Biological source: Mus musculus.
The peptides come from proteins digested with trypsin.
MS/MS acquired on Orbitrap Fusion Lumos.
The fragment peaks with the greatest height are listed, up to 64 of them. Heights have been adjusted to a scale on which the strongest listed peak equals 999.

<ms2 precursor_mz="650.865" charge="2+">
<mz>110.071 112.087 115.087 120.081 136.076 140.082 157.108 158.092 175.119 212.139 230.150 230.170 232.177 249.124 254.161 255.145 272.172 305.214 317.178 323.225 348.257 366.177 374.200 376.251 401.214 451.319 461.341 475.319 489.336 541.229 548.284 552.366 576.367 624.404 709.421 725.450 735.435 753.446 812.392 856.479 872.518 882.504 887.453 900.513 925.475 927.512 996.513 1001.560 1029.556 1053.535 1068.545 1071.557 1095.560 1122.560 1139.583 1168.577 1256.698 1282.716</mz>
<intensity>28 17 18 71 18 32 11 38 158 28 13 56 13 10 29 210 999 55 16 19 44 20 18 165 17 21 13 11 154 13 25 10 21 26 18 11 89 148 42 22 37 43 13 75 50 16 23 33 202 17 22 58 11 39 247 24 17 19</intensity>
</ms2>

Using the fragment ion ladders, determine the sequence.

Precursor m/z 650.865 at 2+ works out to 1299.715 Da neutral mass.

Stepping through the y ions from the C-terminus, beginning from water plus a proton (19.018):
y1 175.119: +156.101 = R
y2 272.172: +97.053 = P
y3 401.214: +129.042 = E
y4 548.284: +147.070 = F
y6 812.392: +264.108 = a gap, perhaps T + Y
y7 925.475: +113.083 = L/I
Step from the final y ion to the whole peptide (MH+): 375.25 = A with the terminal +304.21

The b-ion series, read from the N-terminus, with a start of 1.007 (one proton):
b1 376.251: +375.244 = A with the terminal +304.21
b2 489.336: +113.085 = L/I
b4 753.446: +264.110 = a gap, perhaps T + Y
b5 900.513: +147.067 = F
b6 1029.556: +129.043 = E
Taking water and the last b ion from MH+ leaves 253.16 = a gap, perhaps P + R

Result: (tmtpro)-AL<264.110>FEPR, incomplete where a mass is shown. Read L as L or I.

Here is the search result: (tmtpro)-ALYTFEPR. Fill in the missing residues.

The gap of 264.110 is YT, calculated 264.111.
Calculated mass 1299.715 Da; observed 1299.715 Da.

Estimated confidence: confident, 99%
Peak labels: 175.12 -> y1; 272.17 -> y2; 401.21 -> y3; 548.28 -> y4; 812.39 -> y6; 925.48 -> y7; 376.25 -> b1; 489.34 -> b2; 753.45 -> b4; 900.51 -> b5; 1029.56 -> b6; 157.11 -> y1-H2O; 158.09 -> y1-NH3; 254.16 -> y2-H2O; 255.15 -> y2-NH3; 735.44 -> b4-H2O; 882.50 -> b5-H2O; 348.26 -> a1; 461.34 -> a2; 624.40 -> a3; 725.45 -> a4; 872.52 -> a5; 1001.56 -> a6; 249.12 -> internal TF; 541.23 -> internal YTFE; 112.09 -> R-NH3 immonium; 120.08 -> F immonium; 136.08 -> Y immonium; 305.21 -> intact tag